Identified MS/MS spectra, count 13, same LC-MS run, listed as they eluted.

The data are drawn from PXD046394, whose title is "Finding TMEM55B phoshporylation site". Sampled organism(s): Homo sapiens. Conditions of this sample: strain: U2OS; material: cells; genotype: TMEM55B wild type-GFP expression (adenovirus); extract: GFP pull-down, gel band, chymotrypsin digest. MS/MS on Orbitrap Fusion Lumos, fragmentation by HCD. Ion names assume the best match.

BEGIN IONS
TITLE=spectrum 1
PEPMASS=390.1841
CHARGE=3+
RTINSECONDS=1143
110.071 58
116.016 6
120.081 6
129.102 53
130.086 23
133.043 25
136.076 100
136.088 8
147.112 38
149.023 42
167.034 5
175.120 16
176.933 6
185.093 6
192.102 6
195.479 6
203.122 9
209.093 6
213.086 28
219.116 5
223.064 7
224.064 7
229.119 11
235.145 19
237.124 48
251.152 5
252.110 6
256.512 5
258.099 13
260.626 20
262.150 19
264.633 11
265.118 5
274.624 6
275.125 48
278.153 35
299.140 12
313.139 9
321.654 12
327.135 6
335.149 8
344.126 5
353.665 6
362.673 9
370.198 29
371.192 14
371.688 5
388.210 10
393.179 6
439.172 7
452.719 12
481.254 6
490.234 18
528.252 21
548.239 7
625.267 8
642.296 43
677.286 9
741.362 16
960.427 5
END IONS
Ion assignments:
175.120  y1
262.150  y2
528.252  y4
264.633  y4++
642.296  y5
321.654  y5++
741.362  y6
371.192  y6++
452.719  y7++
265.118  b2
625.267  y5-NH3
313.139  y5-NH3++
362.673  y6-NH3++
237.124  a2
252.110  int NH
299.140  int YY-CO
327.135  int YY
110.071  H immonium
136.076  Y immonium
Plausible peptides:
- TYYVNHESR 99%
Modifications: none | Elemental formula: C51H73N15O17 | Calculated monoisotopic mass: 1167.5309 Da | Backbone bonds with an ion: 6 of 8 | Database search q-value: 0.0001 | Protein: E3 ubiquitin-protein ligase NEDD4 (NEDD4, P46934) | Protein positions: 626-634 | Measured neutral mass: 1167.530 Da | Stretches of unproven order: T1-Y2, H6-E7

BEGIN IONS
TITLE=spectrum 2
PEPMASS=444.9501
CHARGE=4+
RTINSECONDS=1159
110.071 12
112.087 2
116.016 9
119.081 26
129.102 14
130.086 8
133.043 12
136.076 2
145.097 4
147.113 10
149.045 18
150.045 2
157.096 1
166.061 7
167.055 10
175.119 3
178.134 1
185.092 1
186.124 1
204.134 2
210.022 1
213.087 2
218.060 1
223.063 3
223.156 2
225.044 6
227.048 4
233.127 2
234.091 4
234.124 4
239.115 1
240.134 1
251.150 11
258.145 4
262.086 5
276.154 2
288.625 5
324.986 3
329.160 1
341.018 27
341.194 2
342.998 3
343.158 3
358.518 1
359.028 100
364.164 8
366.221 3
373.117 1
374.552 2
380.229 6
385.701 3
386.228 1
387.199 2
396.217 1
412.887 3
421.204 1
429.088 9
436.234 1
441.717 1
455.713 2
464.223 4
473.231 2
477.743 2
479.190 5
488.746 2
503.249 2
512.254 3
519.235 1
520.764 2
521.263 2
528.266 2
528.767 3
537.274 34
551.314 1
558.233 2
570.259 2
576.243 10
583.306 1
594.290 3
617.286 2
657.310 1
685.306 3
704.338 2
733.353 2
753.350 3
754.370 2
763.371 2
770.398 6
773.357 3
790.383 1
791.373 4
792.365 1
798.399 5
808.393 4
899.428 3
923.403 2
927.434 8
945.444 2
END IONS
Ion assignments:
147.113  y1
204.134  y2
364.164  y3
479.190  y4
576.243  y5
288.625  y5++
251.150  b2
477.743  b8++
521.263  b9++
129.102  y1-H2O
130.086  y1-NH3
186.124  y2-H2O
558.233  y5-H2O
512.254  b9-H2O++
223.156  a2
110.071  H immonium
112.087  R-NH3 immonium
133.043  C(cam) immonium
136.076  Y immonium
Plausible peptides:
- IHTGERPYSC[Carbamidomethyl]PDC[Carbamidomethyl]GK 99%
Modifications: carbamidomethylation on C10 and carbamidomethylation on C13 | Elemental formula: C73H113N23O25S2 | Calculated monoisotopic mass: 1775.7719 Da | Backbone bonds with an ion: 8 of 14 | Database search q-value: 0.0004 | Protein: Zinc finger protein 574 (ZNF574, Q6ZN55) | Protein positions: 815-829 | Measured neutral mass: 1775.771 Da | Stretches of unproven order: I1-H2, T3-Y8

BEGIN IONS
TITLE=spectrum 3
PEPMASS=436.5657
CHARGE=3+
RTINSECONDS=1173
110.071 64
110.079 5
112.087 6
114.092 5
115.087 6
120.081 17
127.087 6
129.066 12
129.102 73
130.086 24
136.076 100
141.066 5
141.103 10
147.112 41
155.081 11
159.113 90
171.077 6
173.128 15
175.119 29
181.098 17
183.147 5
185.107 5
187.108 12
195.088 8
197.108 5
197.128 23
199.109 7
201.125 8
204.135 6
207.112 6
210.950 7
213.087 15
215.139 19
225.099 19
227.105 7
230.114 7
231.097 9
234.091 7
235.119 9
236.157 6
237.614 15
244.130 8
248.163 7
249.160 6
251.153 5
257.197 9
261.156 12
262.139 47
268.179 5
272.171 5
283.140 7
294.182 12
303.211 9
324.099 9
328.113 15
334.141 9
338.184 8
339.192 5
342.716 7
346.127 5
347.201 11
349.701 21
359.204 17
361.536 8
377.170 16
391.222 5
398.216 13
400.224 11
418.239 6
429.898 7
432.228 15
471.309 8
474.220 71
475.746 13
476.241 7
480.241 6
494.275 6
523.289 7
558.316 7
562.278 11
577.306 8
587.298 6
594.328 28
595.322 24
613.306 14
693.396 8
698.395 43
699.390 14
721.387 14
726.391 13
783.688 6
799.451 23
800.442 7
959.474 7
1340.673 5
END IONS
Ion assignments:
147.112  y1
262.139  y2
377.170  y3
474.220  y4
237.614  y4++
587.298  y5
257.197  b2
129.102  b2++
558.316  b5
721.387  b6
130.086  y1-NH3
244.130  y2-H2O
693.396  a6
328.113  int PDD
136.076  Y immonium
Plausible peptides:
- KKTEAYLPDDK 99%
Modifications: none | Elemental formula: C58H94N14O20 | Calculated monoisotopic mass: 1306.6769 Da | Backbone bonds with an ion: 7 of 10 | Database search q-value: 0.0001 | Protein: Protein transport protein Sec16A (SEC16A, O15027) | Protein positions: 2117-2127 | Measured neutral mass: 1306.675 Da | Stretches of unproven order: T3-A5

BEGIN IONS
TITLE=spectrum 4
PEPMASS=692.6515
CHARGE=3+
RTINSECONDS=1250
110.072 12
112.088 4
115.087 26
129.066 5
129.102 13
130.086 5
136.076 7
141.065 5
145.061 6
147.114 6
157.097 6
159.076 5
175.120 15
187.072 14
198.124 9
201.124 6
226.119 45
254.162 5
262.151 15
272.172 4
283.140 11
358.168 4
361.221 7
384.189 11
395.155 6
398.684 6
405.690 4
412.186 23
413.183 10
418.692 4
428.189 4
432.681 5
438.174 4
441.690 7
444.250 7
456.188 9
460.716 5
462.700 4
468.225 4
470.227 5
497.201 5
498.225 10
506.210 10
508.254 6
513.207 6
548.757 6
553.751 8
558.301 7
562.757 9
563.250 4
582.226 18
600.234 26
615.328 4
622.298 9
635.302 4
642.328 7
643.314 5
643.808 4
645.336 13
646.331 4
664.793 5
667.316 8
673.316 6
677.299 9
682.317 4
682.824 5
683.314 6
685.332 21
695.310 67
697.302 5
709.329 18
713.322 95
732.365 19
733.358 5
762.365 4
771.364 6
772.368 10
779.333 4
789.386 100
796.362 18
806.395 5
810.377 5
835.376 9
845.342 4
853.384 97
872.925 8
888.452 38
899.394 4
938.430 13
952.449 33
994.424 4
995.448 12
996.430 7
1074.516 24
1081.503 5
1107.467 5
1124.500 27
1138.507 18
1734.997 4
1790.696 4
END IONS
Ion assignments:
175.120  y1
262.151  y2
361.221  y3
508.254  y4
622.298  y5
709.329  y6
796.362  y7
398.684  y7++
853.384  y8
952.449  y9
1081.503  y10
1138.507  y11
682.317  y13++
145.061  b2
456.188  b5
513.207  b6
600.234  b7
713.322  b8
810.377  b9
405.690  b9++
938.430  b10
995.448  b11
498.225  b11++
1124.500  b12
562.757  b12++
558.301  y5-CH4SO
645.336  y6-CH4SO
732.365  y7-CH4SO
779.333  y7-NH3
789.386  y8-CH4SO
835.376  y8-H2O
888.452  y9-CH4SO
468.225  y9-NH3++
1074.516  y11-CH4SO
673.316  y13-H2O++
438.174  b5-H2O
582.226  b7-H2O
695.310  b8-H2O
460.716  b10-H2O++
1107.467  b12-NH3
553.751  b12-H2O++
899.394  b19-NH3++
428.189  a5
129.102  int VG-CO
157.097  int VG
159.076  int GE-CO
187.072  int GE
198.124  int PQ-CO
201.124  int SI
226.119  int PQ
283.140  int PQG
412.186  int PQGE
110.072  H immonium
112.088  R-NH3 immonium
682.824  y13++ isotope
Plausible peptides:
- GSSSHGSIPQGEVGSSNM[Oxidation]VSR 99%
Modifications: oxidation on M18 | Elemental formula: C81H134N28O34S | Calculated monoisotopic mass: 2074.9338 Da | Backbone bonds with an ion: 17 of 20 | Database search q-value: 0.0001 | Protein: Guanine nucleotide exchange factor subunit RIC1 (RIC1, Q4ADV7) | Protein positions: 1379-1399 | Measured neutral mass: 2074.933 Da | Stretches of unproven order: G1-S2, S3-H5

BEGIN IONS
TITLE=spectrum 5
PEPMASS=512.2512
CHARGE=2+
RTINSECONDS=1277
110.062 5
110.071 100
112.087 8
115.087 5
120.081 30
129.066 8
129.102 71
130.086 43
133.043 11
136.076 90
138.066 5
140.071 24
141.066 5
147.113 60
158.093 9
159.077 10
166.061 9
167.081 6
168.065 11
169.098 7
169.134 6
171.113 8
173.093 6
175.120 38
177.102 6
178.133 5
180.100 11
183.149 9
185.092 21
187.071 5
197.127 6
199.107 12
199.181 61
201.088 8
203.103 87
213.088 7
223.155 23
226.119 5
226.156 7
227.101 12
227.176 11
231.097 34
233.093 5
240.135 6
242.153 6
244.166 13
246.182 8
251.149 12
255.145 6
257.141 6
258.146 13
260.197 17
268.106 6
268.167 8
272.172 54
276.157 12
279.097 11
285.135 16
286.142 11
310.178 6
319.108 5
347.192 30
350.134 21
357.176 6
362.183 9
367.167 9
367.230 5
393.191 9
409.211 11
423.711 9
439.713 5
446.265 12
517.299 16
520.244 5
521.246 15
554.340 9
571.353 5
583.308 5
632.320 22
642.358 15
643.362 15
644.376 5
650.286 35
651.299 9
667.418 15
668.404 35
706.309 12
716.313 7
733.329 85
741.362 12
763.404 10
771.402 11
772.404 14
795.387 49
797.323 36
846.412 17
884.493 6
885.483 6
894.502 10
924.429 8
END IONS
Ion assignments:
175.120  y1
393.191  y3
521.246  y4
650.286  y5
797.323  y6
227.176  b2
158.093  y1-NH3
733.329  y6-CH4SO
846.412  y7-CH4SO
199.181  a2
112.087  R-NH3 immonium
Plausible peptides:
- IIM[Oxidation]EQSMR 90%
Modifications: oxidation on M3 | Elemental formula: C41H74N12O14S2 | Calculated monoisotopic mass: 1022.4889 Da | Backbone bonds with an ion: 5 of 7 | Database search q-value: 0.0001 | Protein: E3 ubiquitin-protein ligase RNF213 (RNF213, Q63HN8) | Protein positions: 1780-1787 | Measured neutral mass: 1022.488 Da | Stretches of unproven order: S6-M7

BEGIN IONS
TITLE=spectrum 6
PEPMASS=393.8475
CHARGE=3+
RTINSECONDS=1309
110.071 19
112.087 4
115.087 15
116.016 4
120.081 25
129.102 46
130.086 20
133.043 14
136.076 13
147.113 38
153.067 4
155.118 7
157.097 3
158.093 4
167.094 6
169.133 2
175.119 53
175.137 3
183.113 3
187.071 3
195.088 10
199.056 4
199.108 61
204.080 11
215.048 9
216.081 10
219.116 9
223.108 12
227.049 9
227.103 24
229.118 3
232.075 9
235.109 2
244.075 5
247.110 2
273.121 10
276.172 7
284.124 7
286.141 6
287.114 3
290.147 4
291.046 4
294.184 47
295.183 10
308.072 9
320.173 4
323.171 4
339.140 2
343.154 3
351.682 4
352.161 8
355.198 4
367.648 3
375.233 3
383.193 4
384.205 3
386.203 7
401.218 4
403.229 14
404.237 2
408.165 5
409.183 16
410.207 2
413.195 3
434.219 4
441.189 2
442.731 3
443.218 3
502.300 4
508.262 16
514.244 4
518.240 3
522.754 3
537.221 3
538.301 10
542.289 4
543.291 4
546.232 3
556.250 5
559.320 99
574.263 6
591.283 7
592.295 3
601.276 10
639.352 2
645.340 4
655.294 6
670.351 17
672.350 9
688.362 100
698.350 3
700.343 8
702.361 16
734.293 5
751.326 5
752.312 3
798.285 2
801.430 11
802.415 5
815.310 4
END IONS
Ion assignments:
147.113  y1
294.184  y2
645.340  y5
323.171  y5++
702.361  y6
351.682  y6++
801.430  y7
401.218  y7++
232.075  b2
129.102  y1-H2O
130.086  y1-NH3
276.172  y2-H2O
546.232  y9-NH3++
204.080  a2
352.161  int HVD
409.183  int GHVD
110.071  H immonium
120.081  F immonium
133.043  C(cam) immonium
Plausible peptides:
- AC[Carbamidomethyl]M[Oxidation]VGHVDFK 99%
Modifications: carbamidomethylation on C2 and oxidation on M3 | Elemental formula: C50H78N14O15S2 | Calculated monoisotopic mass: 1178.5213 Da | Backbone bonds with an ion: 6 of 9 | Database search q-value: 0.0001 | Protein: Dual E2 ubiquitin-conjugating enzyme/E3 ubiquitin-protein ligase BIRC6 (BIRC6, Q9NR09) | Protein positions: 1098-1107 | Measured neutral mass: 1178.521 Da | Stretches of unproven order: A1-C2, H6-D8

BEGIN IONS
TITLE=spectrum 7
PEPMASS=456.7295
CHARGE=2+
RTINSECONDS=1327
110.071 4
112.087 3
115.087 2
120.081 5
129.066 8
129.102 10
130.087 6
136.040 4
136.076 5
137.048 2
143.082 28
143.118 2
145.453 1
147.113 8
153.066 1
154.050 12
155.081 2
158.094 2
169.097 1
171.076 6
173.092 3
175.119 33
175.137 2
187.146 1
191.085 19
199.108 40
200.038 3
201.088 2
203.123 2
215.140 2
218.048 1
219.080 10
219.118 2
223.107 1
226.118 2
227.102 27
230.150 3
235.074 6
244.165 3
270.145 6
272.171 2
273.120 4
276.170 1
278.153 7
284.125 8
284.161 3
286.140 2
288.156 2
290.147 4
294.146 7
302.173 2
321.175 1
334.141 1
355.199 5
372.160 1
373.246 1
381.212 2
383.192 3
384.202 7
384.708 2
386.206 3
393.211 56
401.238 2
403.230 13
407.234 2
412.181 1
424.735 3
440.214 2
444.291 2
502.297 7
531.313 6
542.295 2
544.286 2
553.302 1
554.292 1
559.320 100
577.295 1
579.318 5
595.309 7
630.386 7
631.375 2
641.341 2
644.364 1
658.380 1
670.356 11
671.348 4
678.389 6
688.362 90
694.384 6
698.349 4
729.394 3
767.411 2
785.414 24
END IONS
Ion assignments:
147.113  y1
294.146  y2
407.234  y3
595.309  y5
694.384  y6
219.080  b2
129.102  y1-H2O
130.087  y1-NH3
230.150  y2-CH4SO
531.313  y5-CH4SO
577.295  y5-H2O
630.386  y6-CH4SO
191.085  a2
Plausible peptides:
- SMVSTIM[Oxidation]K 85%
- SM[Oxidation]VSTIMK 5%
Modifications: oxidation on M7 | Elemental formula: C37H69N9O13S2 | Calculated monoisotopic mass: 911.4456 Da | Backbone bonds with an ion: 5 of 7 | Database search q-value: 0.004 | Protein: Dual E2 ubiquitin-conjugating enzyme/E3 ubiquitin-protein ligase BIRC6 (BIRC6, Q9NR09) | Protein positions: 3124-3131 | Measured neutral mass: 911.444 Da | Stretches of unproven order: S1-M2, S4-T5
Likely co-fragmented peptide: GAPEGVIDR (2+, m/z 457.24): b2 129.066, y1 175.119, b3 226.118, y2 290.147, y3 403.230, b5 412.181, y4 502.297, y5 559.320, y6 688.362, y7 785.414

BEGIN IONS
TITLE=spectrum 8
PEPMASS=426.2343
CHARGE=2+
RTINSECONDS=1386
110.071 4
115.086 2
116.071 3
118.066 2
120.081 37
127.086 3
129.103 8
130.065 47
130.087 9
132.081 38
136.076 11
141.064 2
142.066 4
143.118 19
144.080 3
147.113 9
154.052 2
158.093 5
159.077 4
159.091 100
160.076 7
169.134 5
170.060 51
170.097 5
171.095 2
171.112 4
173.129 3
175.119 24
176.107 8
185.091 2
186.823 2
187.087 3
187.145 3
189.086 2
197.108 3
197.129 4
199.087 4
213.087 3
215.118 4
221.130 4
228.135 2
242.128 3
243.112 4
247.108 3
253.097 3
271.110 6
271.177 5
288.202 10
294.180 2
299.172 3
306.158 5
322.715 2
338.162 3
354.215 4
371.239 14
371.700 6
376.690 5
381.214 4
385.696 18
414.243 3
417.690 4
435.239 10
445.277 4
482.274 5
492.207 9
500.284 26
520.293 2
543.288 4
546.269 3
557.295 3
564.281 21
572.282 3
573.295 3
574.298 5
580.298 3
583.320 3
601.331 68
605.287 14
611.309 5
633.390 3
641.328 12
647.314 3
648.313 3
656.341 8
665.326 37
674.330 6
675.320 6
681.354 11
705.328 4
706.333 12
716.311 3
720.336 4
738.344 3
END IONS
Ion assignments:
147.113  y1
294.180  y2
381.214  y3
580.298  y5
681.354  y6
171.112  b2
129.103  y1-H2O
130.087  y1-NH3
143.118  a2
120.081  F immonium
Plausible peptides:
- GLTAQSFK 90%
Modifications: none | Elemental formula: C38H62N10O12 | Calculated monoisotopic mass: 850.4549 Da | Backbone bonds with an ion: 5 of 7 | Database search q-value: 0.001 | Protein: Pleckstrin homology domain-containing family M member 3 (PLEKHM3, Q6ZWE6) | Protein positions: 506-513 | Measured neutral mass: 850.454 Da | Stretches of unproven order: G1-L2, A4-Q5

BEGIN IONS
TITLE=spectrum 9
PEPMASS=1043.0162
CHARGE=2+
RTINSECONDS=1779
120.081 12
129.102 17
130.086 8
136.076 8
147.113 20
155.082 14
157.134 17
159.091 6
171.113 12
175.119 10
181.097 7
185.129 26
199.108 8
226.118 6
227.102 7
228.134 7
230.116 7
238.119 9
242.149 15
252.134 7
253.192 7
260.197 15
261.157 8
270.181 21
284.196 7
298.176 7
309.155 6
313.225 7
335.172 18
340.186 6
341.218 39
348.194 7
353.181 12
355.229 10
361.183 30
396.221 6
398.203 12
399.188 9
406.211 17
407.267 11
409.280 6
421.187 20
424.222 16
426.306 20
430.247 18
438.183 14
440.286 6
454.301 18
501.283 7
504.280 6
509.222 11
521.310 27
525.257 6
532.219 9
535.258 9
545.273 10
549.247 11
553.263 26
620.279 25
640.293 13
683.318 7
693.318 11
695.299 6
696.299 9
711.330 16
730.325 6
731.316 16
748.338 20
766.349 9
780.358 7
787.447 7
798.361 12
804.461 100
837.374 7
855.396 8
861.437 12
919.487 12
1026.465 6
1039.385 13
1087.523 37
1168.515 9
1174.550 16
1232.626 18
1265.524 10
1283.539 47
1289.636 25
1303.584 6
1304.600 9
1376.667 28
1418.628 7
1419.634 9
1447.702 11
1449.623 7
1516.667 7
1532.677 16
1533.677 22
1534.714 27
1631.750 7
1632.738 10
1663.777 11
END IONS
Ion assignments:
147.113  y1
261.157  y2
421.187  y3
549.247  y4
620.279  y5
748.338  y6
861.437  y7
1087.523  y9
1174.550  y10
1303.584  y11
1418.628  y12
1532.677  y13
1631.750  y14
185.129  b2
284.196  b3
341.218  b4
454.301  b5
129.102  y1-H2O
130.086  y1-NH3
532.219  y4-NH3
731.316  y6-NH3
535.258  y9-H2O++
157.134  a2
313.225  a4
426.306  a5
270.181  int LVG
340.186  int PEI
1419.634  y12 isotope
1533.677  y13 isotope
Plausible peptides:
- ALVGLVNDESPEIQAQC[Carbamidomethyl]NK 99%
Modifications: carbamidomethylation on C17 | Elemental formula: C87H145N25O32S | Calculated monoisotopic mass: 2084.0208 Da | Backbone bonds with an ion: 16 of 18 | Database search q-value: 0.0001 | Protein: TELO2-interacting protein 1 homolog (TTI1, O43156) | Protein positions: 335-353 | Measured neutral mass: 2084.018 Da | Stretches of unproven order: A1-L2, P11-E12

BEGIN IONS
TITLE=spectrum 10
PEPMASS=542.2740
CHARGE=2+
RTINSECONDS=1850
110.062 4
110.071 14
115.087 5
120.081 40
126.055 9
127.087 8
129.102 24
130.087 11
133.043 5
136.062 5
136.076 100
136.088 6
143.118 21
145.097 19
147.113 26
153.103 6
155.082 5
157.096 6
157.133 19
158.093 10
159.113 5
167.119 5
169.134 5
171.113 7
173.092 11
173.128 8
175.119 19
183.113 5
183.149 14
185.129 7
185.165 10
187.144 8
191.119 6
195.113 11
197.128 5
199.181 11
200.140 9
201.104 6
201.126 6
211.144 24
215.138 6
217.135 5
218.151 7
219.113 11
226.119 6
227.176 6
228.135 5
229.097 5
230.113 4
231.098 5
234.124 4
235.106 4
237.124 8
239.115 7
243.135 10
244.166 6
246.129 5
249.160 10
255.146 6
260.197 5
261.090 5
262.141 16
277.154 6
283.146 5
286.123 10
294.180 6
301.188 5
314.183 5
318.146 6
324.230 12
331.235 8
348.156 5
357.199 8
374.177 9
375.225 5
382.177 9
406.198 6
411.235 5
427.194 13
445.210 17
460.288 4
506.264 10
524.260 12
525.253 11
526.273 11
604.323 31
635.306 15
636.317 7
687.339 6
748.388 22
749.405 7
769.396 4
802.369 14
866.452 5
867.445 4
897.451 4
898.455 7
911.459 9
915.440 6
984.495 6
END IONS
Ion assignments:
147.113  y1
262.141  y2
375.225  y3
506.264  y4
635.306  y5
748.388  y6
911.459  y7
173.092  b2
129.102  y1-H2O
130.087  y1-NH3
155.082  b2-H2O
318.146  b3-H2O
145.097  a2
374.177  int LEM
406.198  int YLE
136.076  Y immonium
Plausible peptides:
- ATYLEMLDK 99%
Modifications: none | Elemental formula: C48H78N10O16S | Calculated monoisotopic mass: 1082.5318 Da | Backbone bonds with an ion: 7 of 8 | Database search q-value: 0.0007 | Protein: Protein MON2 homolog (MON2, Q7Z3U7) | Protein positions: 465-473 | Measured neutral mass: 1082.533 Da | Stretches of unproven order: A1-T2

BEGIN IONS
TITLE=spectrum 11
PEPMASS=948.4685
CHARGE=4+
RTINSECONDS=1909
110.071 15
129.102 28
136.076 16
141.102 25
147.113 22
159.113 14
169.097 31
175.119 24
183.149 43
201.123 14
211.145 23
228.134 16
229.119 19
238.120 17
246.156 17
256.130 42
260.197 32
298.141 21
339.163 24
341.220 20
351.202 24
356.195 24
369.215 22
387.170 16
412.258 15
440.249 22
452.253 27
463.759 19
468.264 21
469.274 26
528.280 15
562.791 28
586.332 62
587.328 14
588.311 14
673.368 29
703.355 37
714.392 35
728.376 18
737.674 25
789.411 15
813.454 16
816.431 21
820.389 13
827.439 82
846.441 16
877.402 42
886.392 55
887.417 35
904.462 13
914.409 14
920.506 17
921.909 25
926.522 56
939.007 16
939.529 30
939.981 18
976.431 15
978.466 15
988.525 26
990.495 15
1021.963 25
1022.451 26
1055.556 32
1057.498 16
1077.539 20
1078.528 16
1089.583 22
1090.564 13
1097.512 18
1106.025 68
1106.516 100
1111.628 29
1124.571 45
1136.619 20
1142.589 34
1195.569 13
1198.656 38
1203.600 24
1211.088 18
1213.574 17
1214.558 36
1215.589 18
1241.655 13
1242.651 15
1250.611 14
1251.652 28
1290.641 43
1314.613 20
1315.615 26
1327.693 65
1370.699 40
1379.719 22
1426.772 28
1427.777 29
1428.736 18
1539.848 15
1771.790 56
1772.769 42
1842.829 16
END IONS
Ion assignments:
147.113  y1
260.197  y2
820.389  y7
877.402  y8
990.495  y9
1077.539  y10
1771.790  y16
886.392  y16++
1842.829  y17
921.909  y17++
978.466  y18++
1021.963  y19++
1057.498  y20++
1106.025  y21++
737.674  y21+++
1211.088  y23++
468.264  b5
728.376  b7
827.439  b8
926.522  b9
463.759  b9++
1055.556  b10
528.280  b10++
1142.589  b11
1241.655  b12
1370.699  b13
1215.589  b35+++
129.102  y1-H2O
1097.512  y21-NH3++
169.097  b2-NH3
1124.571  b11-H2O
562.791  b11-H2O++
228.134  int LGG
238.120  int PAS-H2O
256.130  int PAS
356.195  int LGGQ
369.215  int LPAS
440.249  int PASLA
110.071  H immonium
136.076  Y immonium
1242.651  b12 isotope
Plausible peptides:
- KGPGQPYVVESVEPLPASLAPDSEEHSLGGQMEDIK 99%
Modifications: none | Elemental formula: C165H260N42O58S | Calculated monoisotopic mass: 3789.8407 Da | Backbone bonds with an ion: 20 of 35 | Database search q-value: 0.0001 | Protein: TBC1 domain family member 9 (TBC1D9, Q6ZT07) | Protein positions: 1099-1134 | Measured neutral mass: 3789.845 Da | Stretches of unproven order: K1-Q5, P6-Y7, P14-L15, P21-H26, G30-D34

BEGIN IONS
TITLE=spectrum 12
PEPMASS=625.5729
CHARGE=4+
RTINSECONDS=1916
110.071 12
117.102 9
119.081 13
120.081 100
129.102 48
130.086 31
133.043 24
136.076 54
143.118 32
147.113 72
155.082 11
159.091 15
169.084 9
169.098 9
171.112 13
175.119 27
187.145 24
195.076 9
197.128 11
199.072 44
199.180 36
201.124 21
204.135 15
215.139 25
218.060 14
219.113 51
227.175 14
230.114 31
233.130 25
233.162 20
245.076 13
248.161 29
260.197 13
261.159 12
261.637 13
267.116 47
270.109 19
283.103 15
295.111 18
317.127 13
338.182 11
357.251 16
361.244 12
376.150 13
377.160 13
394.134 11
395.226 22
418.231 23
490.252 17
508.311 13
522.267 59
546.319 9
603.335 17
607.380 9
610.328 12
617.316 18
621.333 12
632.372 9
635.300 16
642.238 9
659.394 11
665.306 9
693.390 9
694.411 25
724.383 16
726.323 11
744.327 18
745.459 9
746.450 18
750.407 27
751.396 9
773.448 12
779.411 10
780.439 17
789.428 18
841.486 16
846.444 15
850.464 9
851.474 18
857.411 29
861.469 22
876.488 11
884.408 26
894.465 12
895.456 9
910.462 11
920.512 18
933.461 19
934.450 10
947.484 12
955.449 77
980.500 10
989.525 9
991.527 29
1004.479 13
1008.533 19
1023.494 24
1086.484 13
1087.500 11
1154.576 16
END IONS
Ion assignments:
175.119  y1
522.267  y4
261.637  y4++
621.333  y5
789.428  y7
846.444  y8
947.484  y9
920.512  y17++
230.114  b2
635.300  b10++
989.525  b18++
603.335  y5-H2O
338.182  y6-NH3++
895.456  b16-H2O++
980.500  b18-H2O++
1154.576  b21-NH3++
136.076  Y immonium
159.091  W immonium
Plausible peptides:
- TQWEDPRLENVAITGPAVPYSR 90%
Modifications: none | Elemental formula: C111H171N31O35 | Calculated monoisotopic mass: 2498.2554 Da | Backbone bonds with an ion: 9 of 21 | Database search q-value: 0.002 | Protein: E3 ubiquitin-protein ligase NEDD4 (NEDD4, P46934) | Protein positions: 918-939 | Measured neutral mass: 2498.262 Da | Stretches of unproven order: T1-Q2, W3-D5, P6-N10, V11-I13, P16-A17, P19-S21

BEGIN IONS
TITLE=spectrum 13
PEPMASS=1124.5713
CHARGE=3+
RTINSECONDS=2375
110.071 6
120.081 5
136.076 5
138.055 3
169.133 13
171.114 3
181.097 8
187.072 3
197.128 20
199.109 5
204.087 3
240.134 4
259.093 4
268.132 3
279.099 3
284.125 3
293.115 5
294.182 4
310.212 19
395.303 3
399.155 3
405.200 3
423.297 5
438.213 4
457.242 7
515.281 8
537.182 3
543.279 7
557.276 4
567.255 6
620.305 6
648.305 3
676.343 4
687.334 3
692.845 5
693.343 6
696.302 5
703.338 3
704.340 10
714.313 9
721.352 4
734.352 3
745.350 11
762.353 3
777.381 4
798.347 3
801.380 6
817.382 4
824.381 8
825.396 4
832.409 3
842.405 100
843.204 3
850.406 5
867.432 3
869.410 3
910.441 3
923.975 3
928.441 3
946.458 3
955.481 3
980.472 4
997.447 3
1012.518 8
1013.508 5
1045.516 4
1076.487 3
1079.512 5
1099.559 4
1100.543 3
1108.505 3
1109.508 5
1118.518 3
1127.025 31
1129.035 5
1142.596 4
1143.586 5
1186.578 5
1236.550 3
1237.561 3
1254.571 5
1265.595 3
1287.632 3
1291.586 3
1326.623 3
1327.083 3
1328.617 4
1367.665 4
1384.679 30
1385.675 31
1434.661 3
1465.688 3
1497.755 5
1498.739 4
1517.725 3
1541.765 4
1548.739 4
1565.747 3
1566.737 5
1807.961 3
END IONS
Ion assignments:
405.200  y3
648.305  y5
745.350  y6
842.405  y7
955.481  y8
1012.518  y9
1099.559  y10
1186.578  y11
1287.632  y12
1384.679  y13
692.845  y13++
1497.755  y14
457.242  b5
620.305  b6
721.352  b7
997.447  b9
1254.571  b11
1565.747  b14
824.381  y7-H2O
1367.665  y13-NH3
240.134  b3-H2O
703.338  b7-H2O
850.406  b8-H2O
1108.505  b10-H2O
1236.550  b11-H2O
1237.561  b11-NH3
1434.661  b13-H2O
1548.739  b14-NH3
169.133  int PV-CO
171.114  int GL
181.097  int PT-H2O
197.128  int PV
199.109  int PT
259.093  int EE
310.212  int LPV
423.297  int LPVL
438.213  int PPGW
543.279  int PTSSGL
567.255  int PPGWE
696.302  int PPGWEE
120.081  F immonium
136.076  Y immonium
693.343  y13++ isotope
1385.675  y13 isotope
1566.737  b14 isotope
Plausible peptides:
- GSLQAYTFEEQPTLPVLLPTSSGLPPGWEEK 99%
Modifications: none | Elemental formula: C155H235N35O49 | Calculated monoisotopic mass: 3370.6973 Da | Backbone bonds with an ion: 17 of 30 | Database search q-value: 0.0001 | Protein: E3 ubiquitin-protein ligase NEDD4 (NEDD4, P46934) | Protein positions: 746-776 | Measured neutral mass: 3370.692 Da | Stretches of unproven order: G1-A5, F8-E9, E10-Q11, P12-L14, P15-L17, G27-W28, E29-K31